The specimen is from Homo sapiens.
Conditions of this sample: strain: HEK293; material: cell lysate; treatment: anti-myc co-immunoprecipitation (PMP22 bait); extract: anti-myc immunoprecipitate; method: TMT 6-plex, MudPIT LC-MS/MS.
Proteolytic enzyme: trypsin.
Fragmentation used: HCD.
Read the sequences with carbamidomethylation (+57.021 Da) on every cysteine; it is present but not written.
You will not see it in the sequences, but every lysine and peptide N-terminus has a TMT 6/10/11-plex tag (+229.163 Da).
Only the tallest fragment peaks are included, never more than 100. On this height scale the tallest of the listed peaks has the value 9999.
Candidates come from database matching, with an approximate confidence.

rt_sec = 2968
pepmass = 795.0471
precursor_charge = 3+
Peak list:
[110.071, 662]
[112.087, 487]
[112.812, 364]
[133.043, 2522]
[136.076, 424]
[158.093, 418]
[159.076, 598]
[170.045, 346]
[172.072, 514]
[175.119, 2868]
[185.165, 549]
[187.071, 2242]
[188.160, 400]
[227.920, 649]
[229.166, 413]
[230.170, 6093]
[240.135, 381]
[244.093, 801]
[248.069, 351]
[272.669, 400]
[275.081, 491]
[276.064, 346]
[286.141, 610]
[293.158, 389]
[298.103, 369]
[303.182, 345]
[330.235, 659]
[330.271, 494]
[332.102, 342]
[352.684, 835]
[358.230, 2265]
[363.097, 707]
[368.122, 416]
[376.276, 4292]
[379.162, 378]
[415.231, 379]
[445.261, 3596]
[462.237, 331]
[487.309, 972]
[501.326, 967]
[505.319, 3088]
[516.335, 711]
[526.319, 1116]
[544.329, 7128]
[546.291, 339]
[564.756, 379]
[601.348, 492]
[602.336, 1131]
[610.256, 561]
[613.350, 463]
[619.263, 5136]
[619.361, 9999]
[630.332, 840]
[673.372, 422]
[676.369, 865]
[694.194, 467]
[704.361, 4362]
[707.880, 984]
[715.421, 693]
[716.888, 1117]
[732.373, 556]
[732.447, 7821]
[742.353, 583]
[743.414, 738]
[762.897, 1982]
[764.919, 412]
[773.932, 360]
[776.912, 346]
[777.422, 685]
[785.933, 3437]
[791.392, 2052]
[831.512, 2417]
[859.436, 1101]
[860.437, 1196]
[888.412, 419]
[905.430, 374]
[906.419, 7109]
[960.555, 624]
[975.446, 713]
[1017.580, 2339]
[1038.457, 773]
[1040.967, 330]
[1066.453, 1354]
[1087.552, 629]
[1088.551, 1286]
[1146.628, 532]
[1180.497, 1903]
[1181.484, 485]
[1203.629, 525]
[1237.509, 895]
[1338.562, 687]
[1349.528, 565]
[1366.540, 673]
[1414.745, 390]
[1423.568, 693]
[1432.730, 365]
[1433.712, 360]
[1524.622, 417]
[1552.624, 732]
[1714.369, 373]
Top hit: QSVCSDCNGEGEVINEK (prob. 99%)
Modified residues: only the fixed ones; Formula: C90[13C]8H161N25[15N]2O37S2; Calculated monoisotopic mass: 2382.1197 Da; Precursor error: -0.1 ppm; Matched intensity: 66%; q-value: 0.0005; Species: Homo sapiens; Measured neutral mass: 2382.119 Da; Peptide ends: one end was not made by the enzyme
Peaks accounted for:
m/z 376.276: y1
m/z 505.319: y2
m/z 619.361: y3
m/z 732.447: y4
m/z 831.512: y5
m/z 960.555: y6
m/z 1017.580: y7
m/z 1146.628: y8
m/z 358.230: b1
m/z 445.261: b2
m/z 544.329: b3
m/z 704.361: b4
m/z 791.392: b5
m/z 906.419: b6
m/z 1066.453: b7
m/z 1180.497: b8
m/z 1237.509: b9
m/z 1423.568: b11
m/z 1552.624: b12
m/z 487.309: y2-H2O
m/z 601.348: y3-H2O
m/z 715.421: y4-NH3
m/z 526.319: b3-H2O
m/z 888.412: b6-H2O
m/z 1349.528: b10-NH3
m/z 330.235: a1
m/z 516.335: a3
m/z 676.369: a4
m/z 1038.457: a7
m/z 1524.622: a12
m/z 159.076: int(GE-CO)
m/z 172.072: int(NG)
m/z 187.071: int(GE)
m/z 244.093: int(NE)
m/z 248.069: int(CS)
m/z 275.081: int(CN)
m/z 276.064: int(DC)
m/z 286.141: int(GEV)
m/z 332.102: int(CNG)
m/z 363.097: int(CSD)
m/z 133.043: Imm-C(cam)
m/z 230.170: cleaved tag